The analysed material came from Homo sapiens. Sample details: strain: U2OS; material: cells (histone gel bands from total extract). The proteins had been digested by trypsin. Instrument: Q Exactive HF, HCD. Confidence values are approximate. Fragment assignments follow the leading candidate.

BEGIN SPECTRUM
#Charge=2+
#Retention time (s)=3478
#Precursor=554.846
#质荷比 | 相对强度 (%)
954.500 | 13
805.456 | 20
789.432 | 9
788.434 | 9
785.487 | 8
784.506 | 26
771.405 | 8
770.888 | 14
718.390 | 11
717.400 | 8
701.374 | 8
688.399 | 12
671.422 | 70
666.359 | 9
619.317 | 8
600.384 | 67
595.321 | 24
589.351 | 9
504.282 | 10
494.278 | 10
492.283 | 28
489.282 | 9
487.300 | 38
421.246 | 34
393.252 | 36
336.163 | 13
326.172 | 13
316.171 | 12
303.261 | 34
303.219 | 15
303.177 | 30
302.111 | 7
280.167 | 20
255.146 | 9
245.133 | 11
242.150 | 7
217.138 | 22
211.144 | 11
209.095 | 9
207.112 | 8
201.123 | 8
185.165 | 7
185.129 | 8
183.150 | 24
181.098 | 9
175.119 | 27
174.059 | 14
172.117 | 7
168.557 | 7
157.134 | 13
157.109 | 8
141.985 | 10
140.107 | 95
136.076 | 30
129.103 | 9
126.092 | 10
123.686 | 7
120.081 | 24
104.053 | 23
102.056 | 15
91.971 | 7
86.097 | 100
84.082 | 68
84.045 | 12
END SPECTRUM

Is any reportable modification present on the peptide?
Reportable modification: yes; propionylation on K7.

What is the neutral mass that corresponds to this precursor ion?
By the relation M = (m/z − 1.00728) × 2, M is 1107.677 Da.

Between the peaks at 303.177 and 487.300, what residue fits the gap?
The two peaks differ by 184.123; this matches lysine (K) with propionylation, residue mass 184.121.

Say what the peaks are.
- 175.12: y1 +R
- 303.18: y3 +GA
- 487.30: y4 +K(+56.03)
- 600.38: y5 +I
- 671.42: y6 +A
- 784.51: y7 +L
- 157.11: y1-H2O
- 209.10: b2-NH3
- 421.25: b4-NH3
- 492.28: b5-NH3
- 84.05: Q-NH3 immonium
- 86.10: L/I immonium

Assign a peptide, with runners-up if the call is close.
QPVLAIK(+56.03)GAR (90%)

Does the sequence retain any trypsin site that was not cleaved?
No site was missed.